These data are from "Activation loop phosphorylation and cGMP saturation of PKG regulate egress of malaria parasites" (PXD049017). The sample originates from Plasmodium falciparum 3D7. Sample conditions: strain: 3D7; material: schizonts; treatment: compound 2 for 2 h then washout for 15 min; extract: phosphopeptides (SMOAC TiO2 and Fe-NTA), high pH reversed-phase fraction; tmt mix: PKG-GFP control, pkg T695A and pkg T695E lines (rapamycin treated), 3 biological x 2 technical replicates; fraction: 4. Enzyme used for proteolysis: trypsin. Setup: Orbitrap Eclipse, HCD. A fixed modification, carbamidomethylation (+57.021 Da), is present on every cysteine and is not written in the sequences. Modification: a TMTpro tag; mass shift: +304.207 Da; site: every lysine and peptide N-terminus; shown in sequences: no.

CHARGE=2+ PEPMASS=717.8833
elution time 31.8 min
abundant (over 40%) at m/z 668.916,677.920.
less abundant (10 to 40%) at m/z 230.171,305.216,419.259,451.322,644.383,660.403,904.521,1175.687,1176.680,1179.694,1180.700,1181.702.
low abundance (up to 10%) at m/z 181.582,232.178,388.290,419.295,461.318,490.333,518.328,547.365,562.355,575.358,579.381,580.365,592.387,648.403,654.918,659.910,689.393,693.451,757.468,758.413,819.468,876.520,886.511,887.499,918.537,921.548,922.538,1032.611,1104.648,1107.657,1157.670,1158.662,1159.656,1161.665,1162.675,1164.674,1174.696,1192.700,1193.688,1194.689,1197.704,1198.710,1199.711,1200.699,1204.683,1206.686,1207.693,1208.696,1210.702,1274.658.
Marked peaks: y1 +K = 451.322, y2 +Q = 579.381, b1 +N = 419.259, b2 +V = 518.328, b4 +GN = 689.393, y2-NH3 = 562.355, y3-H3PO4 = 648.403, y5-H3PO4 = 819.468, y6-H3PO4 = 918.537, b5-H3PO4 = 758.413, a2 = 490.333, tag ion = 305.216
Best hit: NVGNS[+79.9663]QK - fairly high, 90%
Modified residues: phosphorylation on S5; Molecular formula: C45[13C]14H102N13[15N]4O21P; Theoretical neutral mass: 1433.7525 Da; Measured neutral mass: 1433.752 Da; Residues the ladder does not order: G3-N4